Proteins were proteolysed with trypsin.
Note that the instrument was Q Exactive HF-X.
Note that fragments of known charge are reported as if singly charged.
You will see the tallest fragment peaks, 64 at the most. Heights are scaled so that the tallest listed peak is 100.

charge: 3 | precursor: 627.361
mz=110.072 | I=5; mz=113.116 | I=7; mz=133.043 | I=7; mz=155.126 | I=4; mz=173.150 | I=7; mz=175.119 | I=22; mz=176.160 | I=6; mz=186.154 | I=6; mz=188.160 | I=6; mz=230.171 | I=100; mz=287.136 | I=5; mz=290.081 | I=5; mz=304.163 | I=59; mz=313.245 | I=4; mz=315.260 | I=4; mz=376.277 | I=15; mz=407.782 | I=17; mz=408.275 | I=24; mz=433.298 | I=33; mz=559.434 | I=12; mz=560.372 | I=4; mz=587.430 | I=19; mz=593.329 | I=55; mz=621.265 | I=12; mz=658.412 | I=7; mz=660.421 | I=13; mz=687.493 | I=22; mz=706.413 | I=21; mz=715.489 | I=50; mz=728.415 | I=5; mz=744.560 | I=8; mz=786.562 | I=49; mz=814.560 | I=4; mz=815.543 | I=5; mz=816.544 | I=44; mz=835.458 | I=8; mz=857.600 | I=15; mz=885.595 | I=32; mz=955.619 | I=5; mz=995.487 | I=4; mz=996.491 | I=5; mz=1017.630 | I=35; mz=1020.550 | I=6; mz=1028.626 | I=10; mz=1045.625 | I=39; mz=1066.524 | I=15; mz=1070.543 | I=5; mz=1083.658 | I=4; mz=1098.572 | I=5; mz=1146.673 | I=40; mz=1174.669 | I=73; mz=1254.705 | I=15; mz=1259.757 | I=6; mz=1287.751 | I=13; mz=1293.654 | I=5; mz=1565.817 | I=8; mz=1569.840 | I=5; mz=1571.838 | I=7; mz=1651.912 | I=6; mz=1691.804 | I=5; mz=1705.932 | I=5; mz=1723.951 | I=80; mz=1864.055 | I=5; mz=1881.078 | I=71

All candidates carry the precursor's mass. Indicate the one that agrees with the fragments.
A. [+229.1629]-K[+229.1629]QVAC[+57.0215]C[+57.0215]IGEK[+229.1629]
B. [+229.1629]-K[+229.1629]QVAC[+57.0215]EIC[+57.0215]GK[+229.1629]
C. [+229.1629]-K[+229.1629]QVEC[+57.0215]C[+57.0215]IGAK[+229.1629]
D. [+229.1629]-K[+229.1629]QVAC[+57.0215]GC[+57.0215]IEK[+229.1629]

[+229.1629]-K[+229.1629]QVAC[+57.0215]EIC[+57.0215]GK[+229.1629] (B). Matched b and y ion counts: 11 for A, 16 for B, 7 for C and 11 for D.

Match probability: 0.99
Peak assignments:
| m/z | ion |
|---|---|
| 133.043 | imm. C(cam) |
| 230.171 | whole tag |
| 290.081 | internal-C[+57.0215]E |
| 376.277 | y1 |
| 407.782 | b3²⁺ |
| 433.298 | y2 |
| 559.434 | a1 |
| 587.430 | b1 |
| 593.329 | y3 |
| 687.493 | a2 |
| 706.413 | y4 |
| 715.489 | b2 |
| 786.562 | a3 |
| 814.560 | b3 |
| 835.458 | y5 |
| 857.600 | a4 |
| 885.595 | b4 |
| 995.487 | y6 |
| 1017.630 | a5 |
| 1045.625 | b5 |
| 1066.524 | y7 |
| 1146.673 | a6 |
| 1174.669 | b6 |
| 1259.757 | a7 |
| 1287.751 | b7 |
| 1293.654 | y9 |